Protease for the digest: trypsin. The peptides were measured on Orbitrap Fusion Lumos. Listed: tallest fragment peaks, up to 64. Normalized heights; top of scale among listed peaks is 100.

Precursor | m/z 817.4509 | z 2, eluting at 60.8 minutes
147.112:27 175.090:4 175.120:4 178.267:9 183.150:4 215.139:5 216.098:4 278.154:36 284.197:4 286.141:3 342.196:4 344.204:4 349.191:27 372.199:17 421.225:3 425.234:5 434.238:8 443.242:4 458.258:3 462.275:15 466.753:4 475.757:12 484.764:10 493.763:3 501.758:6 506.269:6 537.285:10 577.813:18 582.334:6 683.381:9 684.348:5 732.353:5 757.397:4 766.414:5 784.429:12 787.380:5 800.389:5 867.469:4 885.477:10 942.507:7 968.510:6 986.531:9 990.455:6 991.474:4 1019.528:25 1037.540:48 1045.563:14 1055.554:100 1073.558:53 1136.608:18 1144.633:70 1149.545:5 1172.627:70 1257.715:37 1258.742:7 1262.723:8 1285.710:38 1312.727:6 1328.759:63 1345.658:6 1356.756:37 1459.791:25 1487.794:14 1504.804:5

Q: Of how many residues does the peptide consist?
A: Number of residues: 15.

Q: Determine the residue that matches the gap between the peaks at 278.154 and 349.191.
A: The step is 71.037; alanine (A) has residue mass 71.037 and matches it.

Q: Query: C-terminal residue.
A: Lysine, i.e. K.

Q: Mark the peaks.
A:
147.112  y1 +K
278.154  y2 +M
349.191  y3 +A
462.275  y4 +L
216.098  b2 +SQ
372.199  b3 +R
582.334  b5 +PI
683.381  b6 +T
784.429  b7 +T
885.477  b8 +T
443.242  b8^2
986.531  b9 +T
493.763  b9^2
1073.558  b10 +S
537.285  b10^2
1172.627  b11 +V
1285.710  b12 +L
1356.756  b13 +A
1487.794  b14 +M
766.414  b7-H2O
867.469  b8-H2O
434.238  b8-H2O^2
968.510  b9-H2O
484.764  b9-H2O^2
1055.554  b10-H2O
577.813  b11-H2O^2
344.204  a3
1045.563  a10
1144.633  a11
1257.715  a12
1328.759  a13
1459.791  a14
215.139  internal IT
284.197  internal VLA

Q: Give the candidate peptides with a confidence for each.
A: SQRPITTTTSVLAMK (confidence 99%)

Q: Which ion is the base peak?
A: The ion b10-H2O gives the peak at m/z 1055.554; it corresponds to the first 10 residues (SQRPITTTTS), charge 1+ after loss of water.

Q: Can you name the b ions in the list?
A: b2, b3, b5, b6, b7, b8, b9, b10, b11, b12, b13 and b14.